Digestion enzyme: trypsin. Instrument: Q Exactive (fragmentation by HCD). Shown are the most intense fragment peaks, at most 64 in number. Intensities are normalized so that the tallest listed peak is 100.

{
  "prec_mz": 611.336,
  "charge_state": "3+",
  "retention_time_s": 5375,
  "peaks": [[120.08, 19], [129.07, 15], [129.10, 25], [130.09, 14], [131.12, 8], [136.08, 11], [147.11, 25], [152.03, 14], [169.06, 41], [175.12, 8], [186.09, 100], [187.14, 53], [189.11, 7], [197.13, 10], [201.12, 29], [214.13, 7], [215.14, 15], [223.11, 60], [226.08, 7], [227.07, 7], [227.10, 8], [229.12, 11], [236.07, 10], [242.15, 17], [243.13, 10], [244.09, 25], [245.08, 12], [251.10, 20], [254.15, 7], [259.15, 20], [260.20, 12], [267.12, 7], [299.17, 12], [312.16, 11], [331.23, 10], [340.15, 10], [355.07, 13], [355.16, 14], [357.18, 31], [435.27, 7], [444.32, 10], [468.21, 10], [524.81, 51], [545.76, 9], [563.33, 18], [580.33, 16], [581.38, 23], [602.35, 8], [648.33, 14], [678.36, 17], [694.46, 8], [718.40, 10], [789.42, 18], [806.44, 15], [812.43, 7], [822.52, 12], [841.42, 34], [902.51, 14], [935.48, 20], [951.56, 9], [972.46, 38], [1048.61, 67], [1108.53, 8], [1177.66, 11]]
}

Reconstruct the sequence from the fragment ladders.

The precursor sits at m/z 611.336 with charge 3+, so the neutral mass is 1830.986 Da.

Beginning at water plus a proton (19.018), read the y ions from the C-terminus:
y1 147.11: +128.09 = K
y2 260.20: +113.09 = L/I
y3 331.23: +71.03 = A
y4 444.32: +113.09 = L/I
y5 581.38: +137.06 = H
y6 694.46: +113.08 = L/I
y7 822.52: +128.06 = Q
y8 951.56: +129.04 = E
y9 1048.61: +97.05 = P
y10 1177.66: +129.05 = E
From the final y ion to the full peptide (MH+): 654.33 = a gap (residues unknown)

b-ion ladder, read starting at the N-terminus, from a single proton (1.007):
b2 186.09: +185.08 = a gap, perhaps A + N, or G + Q
b3 299.17: +113.08 = L/I

Between the cleavages of b 299.17 and y 1177.66, by the precursor mass: 356.17 = a gap (residues unknown)

So far the sequence reads <185.08>L<356.17>EPEQLHLALK, with masses in place of the unread parts. Read L as L or I.

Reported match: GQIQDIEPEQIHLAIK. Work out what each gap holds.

GQ accounts for the 185.08 gap (calc. 185.080).
QDI accounts for the 356.17 gap (calc. 356.170).
Its calculated mass is 1830.984 Da, and the precursor gives 1830.986.

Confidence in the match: secure, 99%
Fragment ions:
b2 186.09
y9 1048.61
y9^2+ 524.81
b2-NH3 169.06
internal IQD 357.18
y1 147.11
y1-H2O 129.10
y5 581.38
y10-H2O^2+ 580.33
y1-NH3 130.09
internal PEQ 355.16
y2 260.20
b3 299.17
y7 822.52
y10 1177.66
y4 444.32
y3 331.23
y8 951.56
y6 694.46
internal IHLA 435.27
Apparently also in the isolation window: SYMYDFIQR, 2+, precursor 611.78. Ions: y1 175.12, b2 251.10, y4 563.33, y5 678.36, y6 841.42, y7 972.46